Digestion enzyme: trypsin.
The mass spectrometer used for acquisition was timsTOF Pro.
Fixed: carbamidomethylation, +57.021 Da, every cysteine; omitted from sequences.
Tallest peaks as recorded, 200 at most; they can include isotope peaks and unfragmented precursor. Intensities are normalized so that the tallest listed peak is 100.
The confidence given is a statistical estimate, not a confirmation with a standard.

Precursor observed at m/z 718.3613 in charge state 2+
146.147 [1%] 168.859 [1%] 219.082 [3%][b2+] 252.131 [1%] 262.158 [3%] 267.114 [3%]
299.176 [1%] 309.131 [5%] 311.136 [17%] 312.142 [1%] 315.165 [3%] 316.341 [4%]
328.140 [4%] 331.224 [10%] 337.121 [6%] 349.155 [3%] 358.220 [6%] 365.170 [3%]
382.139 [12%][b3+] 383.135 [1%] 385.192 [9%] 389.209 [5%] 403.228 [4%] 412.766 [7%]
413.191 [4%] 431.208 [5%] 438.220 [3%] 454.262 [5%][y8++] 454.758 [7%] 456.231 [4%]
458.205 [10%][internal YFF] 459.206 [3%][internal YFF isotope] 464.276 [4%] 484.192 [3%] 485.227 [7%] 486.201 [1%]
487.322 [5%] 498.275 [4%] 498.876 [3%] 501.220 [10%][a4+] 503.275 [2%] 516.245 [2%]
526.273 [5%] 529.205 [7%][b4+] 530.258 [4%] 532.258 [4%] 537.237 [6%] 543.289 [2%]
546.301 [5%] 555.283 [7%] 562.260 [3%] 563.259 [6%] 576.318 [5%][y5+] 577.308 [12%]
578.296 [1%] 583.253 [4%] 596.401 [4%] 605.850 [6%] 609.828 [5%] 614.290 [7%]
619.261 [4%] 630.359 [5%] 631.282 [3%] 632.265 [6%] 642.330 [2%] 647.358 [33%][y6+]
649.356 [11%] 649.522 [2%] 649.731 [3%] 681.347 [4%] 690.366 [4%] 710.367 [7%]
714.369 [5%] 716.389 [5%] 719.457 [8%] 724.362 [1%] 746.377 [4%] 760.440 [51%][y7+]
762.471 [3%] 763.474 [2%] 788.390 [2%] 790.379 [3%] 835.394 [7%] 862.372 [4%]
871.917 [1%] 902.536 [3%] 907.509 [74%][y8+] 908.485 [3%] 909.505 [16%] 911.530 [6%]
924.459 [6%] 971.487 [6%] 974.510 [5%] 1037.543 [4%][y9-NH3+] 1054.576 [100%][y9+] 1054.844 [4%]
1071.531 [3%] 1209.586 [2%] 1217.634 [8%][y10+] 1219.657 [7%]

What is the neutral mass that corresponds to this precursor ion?
1434.708 Da, which is the difference m/z − 1.00728 multiplied by 2.

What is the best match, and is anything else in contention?
SMYFFLANMLAK (confident, 99%)

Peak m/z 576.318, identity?
m/z 576.318 = y5+; the last 5 residues (NMLAK), charge 1+.

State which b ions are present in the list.
b2, b3 and b4.

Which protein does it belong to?
Tellurite resistance protein TerC (BKM63_12620, A0A1J7CII2), residues 249 to 260 (other genes whose proteins hold it: 1).